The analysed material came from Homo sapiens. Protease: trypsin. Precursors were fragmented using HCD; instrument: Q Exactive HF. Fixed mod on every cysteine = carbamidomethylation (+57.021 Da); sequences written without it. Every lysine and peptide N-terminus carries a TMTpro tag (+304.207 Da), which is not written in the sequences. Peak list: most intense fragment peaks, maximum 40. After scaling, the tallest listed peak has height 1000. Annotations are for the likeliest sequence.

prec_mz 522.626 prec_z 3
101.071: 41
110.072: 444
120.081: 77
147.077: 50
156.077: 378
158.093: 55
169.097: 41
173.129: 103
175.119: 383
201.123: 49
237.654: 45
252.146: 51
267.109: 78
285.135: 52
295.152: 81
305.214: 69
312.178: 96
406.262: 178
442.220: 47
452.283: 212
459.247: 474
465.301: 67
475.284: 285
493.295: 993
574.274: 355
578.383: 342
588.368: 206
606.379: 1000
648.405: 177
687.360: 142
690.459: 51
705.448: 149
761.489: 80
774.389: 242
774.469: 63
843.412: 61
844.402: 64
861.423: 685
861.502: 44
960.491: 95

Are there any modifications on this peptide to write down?
The answer is no.

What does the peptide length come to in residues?
Peptide length = 11 residues.

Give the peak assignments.
y1+ = 175.12, y2+ = 312.18, y3+ = 459.25, y4+ = 574.27, y5+ = 687.36, y6+ = 774.39, y7+ = 861.42, y8+ = 960.49, b1+ = 406.26, b2+ = 493.30, b3+ = 606.38, b4+ = 705.45, y1-NH3+ = 158.09, y2-NH3+ = 295.15, y3-NH3+ = 442.22, y7-H2O+ = 843.41, y7-NH3+ = 844.40, b2-H2O+ = 475.28, b3-H2O+ = 588.37, b5-H2O+ = 774.47, b6-H2O+ = 861.50, a2+ = 465.30, a3+ = 578.38, internal SI-CO = 173.13, internal SI = 201.12, internal FH = 285.14, H immonium = 110.07, F immonium = 120.08, whole tag = 305.21

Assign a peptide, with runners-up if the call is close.
TSIVSSLDFHR
Estimated confidence: 99%

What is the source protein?
Ankyrin repeat and sterile alpha motif domain-containing protein 1B (ANKS1B, Q7Z6G8), residues 530 to 540.

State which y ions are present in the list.
y1, y2, y3, y4, y5, y6, y7 and y8.

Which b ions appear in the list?
b1, b2, b3 and b4.